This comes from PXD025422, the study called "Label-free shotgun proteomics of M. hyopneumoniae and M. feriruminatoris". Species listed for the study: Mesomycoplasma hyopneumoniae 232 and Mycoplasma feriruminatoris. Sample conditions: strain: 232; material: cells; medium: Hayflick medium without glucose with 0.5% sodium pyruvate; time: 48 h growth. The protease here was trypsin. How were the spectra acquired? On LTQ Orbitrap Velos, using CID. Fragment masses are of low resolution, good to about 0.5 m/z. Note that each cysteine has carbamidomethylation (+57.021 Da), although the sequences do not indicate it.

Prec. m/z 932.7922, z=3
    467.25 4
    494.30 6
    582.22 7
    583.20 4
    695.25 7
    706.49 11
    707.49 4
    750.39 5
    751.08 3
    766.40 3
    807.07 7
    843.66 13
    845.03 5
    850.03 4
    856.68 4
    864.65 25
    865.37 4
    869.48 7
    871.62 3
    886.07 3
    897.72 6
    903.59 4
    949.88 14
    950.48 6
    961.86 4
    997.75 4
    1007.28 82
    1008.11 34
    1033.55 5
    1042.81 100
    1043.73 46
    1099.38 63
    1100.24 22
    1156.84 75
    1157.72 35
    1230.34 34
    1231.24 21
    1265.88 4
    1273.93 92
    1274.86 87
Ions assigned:
y(4)	494.30
y(6) +PD	706.49
y(7) +Y	869.48
y(8) +K	997.75
y(13)^2+	750.39
y(14)^2+ +L	807.07
y(15)^2+ +D	864.65
y(17)^2+ +AV	949.88
y(18)^2+ +D	1007.28
y(19)^2+ +A	1042.81
y(20)^2+ +L	1099.38
y(21)^2+ +D	1156.84
y(22)^2+ +F	1230.34
y(23)^2+ +S	1273.93
y(19)-H2O^2+	1033.55
y(23)-H2O^3+	843.66
b(4)-H2O	467.25
b(5)-H2O	582.22
b(6)-H2O	695.25
b(7)-H2O	766.40
y(6) iso1	707.49
Peptide candidates:
- SYSFDLADAVDLSSLSQKYPDLSFK, very high, 99%
Modifications: none; Molecular formula: C127H190N28O43; Calculated mass: 2795.3542 Da; Mass error: +0.2 ppm; Explained intensity: 66%; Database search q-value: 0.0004; Measured neutral mass: 2795.355 Da; Order not fixed by the main ion series: S1-Y2, A9-V10, S13-Q17, P20-D21, L22-K25